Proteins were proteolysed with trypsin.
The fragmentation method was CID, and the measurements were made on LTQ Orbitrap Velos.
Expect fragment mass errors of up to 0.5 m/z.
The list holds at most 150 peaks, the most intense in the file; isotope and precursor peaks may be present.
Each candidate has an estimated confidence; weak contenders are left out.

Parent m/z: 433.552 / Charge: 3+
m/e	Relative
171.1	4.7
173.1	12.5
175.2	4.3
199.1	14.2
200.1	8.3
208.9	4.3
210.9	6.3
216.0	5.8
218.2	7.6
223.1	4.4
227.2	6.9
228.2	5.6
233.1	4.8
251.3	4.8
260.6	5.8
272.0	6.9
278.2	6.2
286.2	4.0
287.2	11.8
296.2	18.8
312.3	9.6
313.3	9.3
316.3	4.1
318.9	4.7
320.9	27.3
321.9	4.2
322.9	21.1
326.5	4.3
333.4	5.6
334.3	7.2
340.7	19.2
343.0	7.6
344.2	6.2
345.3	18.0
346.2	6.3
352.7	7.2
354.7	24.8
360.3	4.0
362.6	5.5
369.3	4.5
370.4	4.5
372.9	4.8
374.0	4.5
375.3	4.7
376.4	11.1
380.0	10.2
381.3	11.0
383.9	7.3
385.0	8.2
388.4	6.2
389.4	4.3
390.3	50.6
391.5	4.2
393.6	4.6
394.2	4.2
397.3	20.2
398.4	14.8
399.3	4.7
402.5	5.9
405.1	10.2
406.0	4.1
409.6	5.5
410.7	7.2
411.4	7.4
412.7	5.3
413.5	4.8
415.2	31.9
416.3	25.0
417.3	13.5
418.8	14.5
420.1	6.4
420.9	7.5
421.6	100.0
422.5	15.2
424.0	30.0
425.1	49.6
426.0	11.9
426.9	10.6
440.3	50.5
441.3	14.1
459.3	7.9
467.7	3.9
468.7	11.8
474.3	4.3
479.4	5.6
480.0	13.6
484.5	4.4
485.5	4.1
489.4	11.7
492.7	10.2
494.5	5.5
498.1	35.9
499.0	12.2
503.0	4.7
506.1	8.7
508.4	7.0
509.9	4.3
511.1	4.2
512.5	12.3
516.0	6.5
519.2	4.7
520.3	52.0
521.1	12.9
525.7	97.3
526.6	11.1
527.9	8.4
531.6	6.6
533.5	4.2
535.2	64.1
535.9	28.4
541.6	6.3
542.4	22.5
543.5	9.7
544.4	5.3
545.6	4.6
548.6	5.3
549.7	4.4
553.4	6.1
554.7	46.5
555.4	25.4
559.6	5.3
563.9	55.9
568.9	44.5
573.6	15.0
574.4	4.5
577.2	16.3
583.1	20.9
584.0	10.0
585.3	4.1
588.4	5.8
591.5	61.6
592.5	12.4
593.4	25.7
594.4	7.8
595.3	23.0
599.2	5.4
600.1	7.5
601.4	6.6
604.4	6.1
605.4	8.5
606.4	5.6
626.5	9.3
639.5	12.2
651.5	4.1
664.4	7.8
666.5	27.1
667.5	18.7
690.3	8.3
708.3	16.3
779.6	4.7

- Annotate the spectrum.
  218.2 -> y2+ +AK, 520.3 -> y5+ +SSQ, 591.5 -> y6+ +A, 296.2 -> y6++, 498.1 -> y10++, 563.9 -> y11++ +M, 173.1 -> b2+ +AT, 595.3 -> b6+, 708.3 -> b7+ +I, 354.7 -> b7++, 390.3 -> b8++ +A, 521.1 -> y5+ isotope, 592.5 -> y6+ isotope

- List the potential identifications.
  1. ATMGSFIASSQAK 99%

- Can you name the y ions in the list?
  y2, y5, y6, y10 and y11.

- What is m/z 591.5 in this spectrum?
  The signal at m/z 591.5 corresponds to y6+, namely the last 6 residues (ASSQAK), charge 1+.

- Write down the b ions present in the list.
  b2, b6, b7 and b8.

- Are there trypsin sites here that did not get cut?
  None were missed.